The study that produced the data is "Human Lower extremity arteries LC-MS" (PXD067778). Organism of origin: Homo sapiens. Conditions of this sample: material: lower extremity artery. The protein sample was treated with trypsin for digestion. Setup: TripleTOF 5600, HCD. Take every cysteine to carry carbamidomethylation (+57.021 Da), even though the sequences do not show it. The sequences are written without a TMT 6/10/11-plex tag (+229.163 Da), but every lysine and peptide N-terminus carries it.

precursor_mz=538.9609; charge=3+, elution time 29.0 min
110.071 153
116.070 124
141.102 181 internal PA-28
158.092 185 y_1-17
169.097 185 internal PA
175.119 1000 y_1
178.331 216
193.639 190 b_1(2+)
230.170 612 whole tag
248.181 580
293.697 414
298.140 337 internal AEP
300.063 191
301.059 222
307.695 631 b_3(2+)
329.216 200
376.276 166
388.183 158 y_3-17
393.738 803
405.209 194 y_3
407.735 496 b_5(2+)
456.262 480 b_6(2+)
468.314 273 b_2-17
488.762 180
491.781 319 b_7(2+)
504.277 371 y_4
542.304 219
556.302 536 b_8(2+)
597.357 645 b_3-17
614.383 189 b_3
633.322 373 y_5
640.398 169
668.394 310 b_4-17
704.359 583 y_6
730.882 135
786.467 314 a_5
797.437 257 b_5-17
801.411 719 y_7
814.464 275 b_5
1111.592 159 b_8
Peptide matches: {"RVEAEPAEVTER": "secure, 99%"}
Calculated monoisotopic mass: 1613.8576 Da; Precursor error: +2.0 ppm; Intensity explained: 73%; Bonds covered: 8 of 11; From protein: Titin (TTN, Q8WZ42); Protein's organism: Homo sapiens; Residues the ladder does not order: V2-E3, A4-E5, T10-E11